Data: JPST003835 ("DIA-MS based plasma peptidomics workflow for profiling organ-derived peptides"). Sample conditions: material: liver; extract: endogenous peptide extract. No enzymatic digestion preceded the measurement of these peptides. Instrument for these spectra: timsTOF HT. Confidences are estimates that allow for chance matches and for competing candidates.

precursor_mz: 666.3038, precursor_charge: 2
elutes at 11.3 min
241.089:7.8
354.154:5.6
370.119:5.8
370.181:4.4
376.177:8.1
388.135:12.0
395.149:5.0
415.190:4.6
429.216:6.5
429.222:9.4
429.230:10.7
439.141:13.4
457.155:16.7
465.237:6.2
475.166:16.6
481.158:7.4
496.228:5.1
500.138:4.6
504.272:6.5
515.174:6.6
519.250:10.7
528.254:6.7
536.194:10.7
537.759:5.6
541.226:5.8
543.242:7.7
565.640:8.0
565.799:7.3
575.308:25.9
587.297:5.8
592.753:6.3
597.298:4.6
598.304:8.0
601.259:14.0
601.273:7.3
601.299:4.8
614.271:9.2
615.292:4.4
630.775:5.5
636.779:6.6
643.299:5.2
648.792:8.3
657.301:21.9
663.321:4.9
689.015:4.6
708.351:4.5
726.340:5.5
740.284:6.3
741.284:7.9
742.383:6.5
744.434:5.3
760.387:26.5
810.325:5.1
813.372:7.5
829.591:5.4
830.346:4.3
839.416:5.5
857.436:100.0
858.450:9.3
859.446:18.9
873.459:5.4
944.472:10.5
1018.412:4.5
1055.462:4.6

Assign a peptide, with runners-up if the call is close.
EEESPGQAKDEL
Estimated confidence: 99%
Also possible: none close

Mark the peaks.
857.436 (y8), 760.387 (y7), 575.308 (y5), 657.301 (parent-18(2+)), 457.155 (b4-18), 475.166 (b4), 388.135 (b3), 944.472 (y9), 429.222 (y8(2+)), 376.177 (y3), 528.254 (y10-18(2+)), 504.272 (y4), 742.383 (y7-18), 740.284 (b7-17), 370.119 (b3-18), 839.416 (y8-18), 810.325 (b8-18), 597.298 (int(PGQAKD))

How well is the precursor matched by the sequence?
+3.1 ppm, based on a calculated m/z of 666.3017.